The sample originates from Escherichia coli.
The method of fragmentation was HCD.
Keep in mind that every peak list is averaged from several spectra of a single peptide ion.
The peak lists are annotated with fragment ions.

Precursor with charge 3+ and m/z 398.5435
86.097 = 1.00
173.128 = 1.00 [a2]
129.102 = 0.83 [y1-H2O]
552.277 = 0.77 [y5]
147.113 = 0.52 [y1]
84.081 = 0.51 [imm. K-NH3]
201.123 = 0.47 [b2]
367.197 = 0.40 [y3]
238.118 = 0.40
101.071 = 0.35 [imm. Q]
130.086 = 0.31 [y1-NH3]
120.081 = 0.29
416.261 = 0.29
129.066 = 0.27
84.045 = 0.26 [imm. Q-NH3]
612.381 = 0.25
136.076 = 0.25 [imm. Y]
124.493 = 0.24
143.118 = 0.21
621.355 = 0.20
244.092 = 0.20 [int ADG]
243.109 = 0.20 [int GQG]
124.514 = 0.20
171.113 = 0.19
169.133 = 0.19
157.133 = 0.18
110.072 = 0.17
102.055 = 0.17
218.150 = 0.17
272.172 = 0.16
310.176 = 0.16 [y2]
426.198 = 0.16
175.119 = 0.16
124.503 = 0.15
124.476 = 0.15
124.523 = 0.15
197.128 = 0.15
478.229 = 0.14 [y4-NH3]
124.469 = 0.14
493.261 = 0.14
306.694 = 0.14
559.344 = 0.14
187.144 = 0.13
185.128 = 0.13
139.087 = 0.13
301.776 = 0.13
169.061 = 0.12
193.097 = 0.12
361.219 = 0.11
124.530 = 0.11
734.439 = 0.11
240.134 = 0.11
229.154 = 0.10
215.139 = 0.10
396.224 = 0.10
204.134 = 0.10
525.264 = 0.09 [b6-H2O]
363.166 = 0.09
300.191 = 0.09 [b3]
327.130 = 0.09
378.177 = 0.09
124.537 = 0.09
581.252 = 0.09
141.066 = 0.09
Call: TVVADGVGQGYK (99%)
Formula: C52H84N14O18; Matched intensity: 45%; Backbone bonds with an ion: 6 of 11; From protein: UPF0325 protein YaeH (yaeH, P62768); Location: 56-67; Organism: Escherichia coli; Order taken from the database: T1-V2, A4-V7, G8-Q9